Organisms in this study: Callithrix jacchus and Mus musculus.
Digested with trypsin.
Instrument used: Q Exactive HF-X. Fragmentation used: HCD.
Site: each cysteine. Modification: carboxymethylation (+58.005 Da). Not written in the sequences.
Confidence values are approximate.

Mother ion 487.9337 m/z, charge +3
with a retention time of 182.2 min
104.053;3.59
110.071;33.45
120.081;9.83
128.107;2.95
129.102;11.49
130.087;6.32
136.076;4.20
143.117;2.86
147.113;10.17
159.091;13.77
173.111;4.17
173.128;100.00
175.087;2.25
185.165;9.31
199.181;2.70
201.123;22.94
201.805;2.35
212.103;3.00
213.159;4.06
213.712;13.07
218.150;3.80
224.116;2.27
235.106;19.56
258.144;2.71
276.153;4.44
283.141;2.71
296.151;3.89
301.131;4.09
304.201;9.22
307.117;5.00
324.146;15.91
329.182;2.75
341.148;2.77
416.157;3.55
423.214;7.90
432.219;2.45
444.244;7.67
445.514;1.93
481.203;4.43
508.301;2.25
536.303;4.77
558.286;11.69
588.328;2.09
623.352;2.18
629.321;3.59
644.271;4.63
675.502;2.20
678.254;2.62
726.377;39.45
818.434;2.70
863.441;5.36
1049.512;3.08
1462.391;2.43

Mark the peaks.
147.113: y1 | 276.153: y2 | 444.244: y4 | 558.286: y5 | 629.321: y6 | 726.377: y7 | 863.441: y8 | 432.219: y8^2 | 1049.512: y9 | 201.123: b2 | 129.102: y1-18 | 130.087: y1-17 | 258.144: y2-18 | 329.182: y3-18 | 423.214: y8-18^2 | 173.128: a2 | 185.165: IV-28 internal | 212.103: NP internal | 213.159: IV internal | 283.141: PAN internal | 296.151: WH-28 internal | 324.146: WH internal | 110.071: Imm-H | 159.091: Imm-W

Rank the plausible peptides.
SLIVWHPANPAEK
Certainty: very high

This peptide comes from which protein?
Microtubule-associated protein 1B (Map1b, P14873, Mus musculus), residues 471 to 483; it is shared, with other genes numbering 1.

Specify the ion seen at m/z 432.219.
Peak at m/z 432.219, assigned y8^2: the last 8 residues (HPANPAEK), charge 2+.

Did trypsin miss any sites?
Zero missed sites.